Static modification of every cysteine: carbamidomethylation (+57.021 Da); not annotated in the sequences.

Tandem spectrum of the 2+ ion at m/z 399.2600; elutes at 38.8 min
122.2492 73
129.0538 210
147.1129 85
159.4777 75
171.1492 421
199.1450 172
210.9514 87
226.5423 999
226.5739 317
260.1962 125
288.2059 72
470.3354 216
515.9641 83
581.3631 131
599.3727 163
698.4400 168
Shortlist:
* VVEPLLK (prob. 0.99)
Calculated mass: 796.5058 Da
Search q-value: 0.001
From protein: Chaperonin GroEL (groEL, A0A1M7RV09)
Species: Fervidobacterium gondwanense
Residues the ladder does not order: P4-L5
Annotation: 147.11: y1, 260.20: y2, 470.34: y4, 599.37: y5, 698.44: y6, 199.15: b2, 581.36: y5-H2O, 171.15: a2

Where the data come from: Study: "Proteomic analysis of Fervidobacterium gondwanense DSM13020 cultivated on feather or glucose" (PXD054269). The specimen is from Fervidobacterium gondwanense DSM 13020. The sample: strain: DSM 13020; genome: CP126501. Enzyme used for proteolysis: trypsin. Data acquired on Orbitrap Exploris 480.